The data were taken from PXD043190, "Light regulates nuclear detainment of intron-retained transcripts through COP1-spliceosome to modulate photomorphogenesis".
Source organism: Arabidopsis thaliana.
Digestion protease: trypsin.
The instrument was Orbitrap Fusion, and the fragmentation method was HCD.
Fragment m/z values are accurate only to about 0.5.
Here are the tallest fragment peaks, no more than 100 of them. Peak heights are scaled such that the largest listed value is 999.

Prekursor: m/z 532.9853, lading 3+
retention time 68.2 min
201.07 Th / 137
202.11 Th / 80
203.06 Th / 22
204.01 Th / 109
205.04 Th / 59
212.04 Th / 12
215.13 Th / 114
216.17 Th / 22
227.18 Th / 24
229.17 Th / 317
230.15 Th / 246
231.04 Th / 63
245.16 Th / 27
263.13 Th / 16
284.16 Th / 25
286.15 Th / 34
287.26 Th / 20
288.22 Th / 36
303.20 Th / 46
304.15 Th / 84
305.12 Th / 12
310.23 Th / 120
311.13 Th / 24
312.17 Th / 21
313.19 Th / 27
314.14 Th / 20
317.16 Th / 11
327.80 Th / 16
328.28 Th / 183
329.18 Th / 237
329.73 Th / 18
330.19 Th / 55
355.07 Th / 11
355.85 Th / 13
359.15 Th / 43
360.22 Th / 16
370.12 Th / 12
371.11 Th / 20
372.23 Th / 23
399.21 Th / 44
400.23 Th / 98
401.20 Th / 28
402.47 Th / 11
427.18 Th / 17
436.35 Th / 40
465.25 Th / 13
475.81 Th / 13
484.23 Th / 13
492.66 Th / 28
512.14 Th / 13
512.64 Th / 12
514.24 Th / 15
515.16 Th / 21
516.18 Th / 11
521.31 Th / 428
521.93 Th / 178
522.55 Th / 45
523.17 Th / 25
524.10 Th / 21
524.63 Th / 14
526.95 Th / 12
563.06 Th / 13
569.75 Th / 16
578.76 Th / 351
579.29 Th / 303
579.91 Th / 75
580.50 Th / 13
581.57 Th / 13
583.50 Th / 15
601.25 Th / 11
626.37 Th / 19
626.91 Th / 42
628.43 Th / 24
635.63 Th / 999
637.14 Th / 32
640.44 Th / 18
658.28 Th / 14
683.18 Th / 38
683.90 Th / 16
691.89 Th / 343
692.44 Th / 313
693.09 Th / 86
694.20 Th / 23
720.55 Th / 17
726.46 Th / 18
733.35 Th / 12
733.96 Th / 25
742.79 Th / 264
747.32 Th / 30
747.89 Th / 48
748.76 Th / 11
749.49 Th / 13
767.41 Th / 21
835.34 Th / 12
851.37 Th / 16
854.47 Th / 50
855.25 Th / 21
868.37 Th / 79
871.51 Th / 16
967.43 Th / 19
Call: LTILDGISGVIRPSR
How sure: confident
Mods: none
Molecular formula: C70H125N21O21
Calculated mass: 1595.9359 Da
Precursor mass error: -1.1 ppm
Measured neutral mass: 1595.934 Da
Residues whose order the peaks leave open: I7-V10, P13-R15
Explained peaks: b2 at 215.13 | y2-NH3 at 245.16 | b3-H2O at 310.23 | b3 at 328.28 | y9³⁺ at 329.18 | y3 at 359.15 | y4 at 515.16 | y10²⁺ at 521.31 | y11²⁺ at 578.76 | y5 at 628.43 | y12²⁺ at 635.63 | y13²⁺ at 691.89 | y14²⁺ at 742.79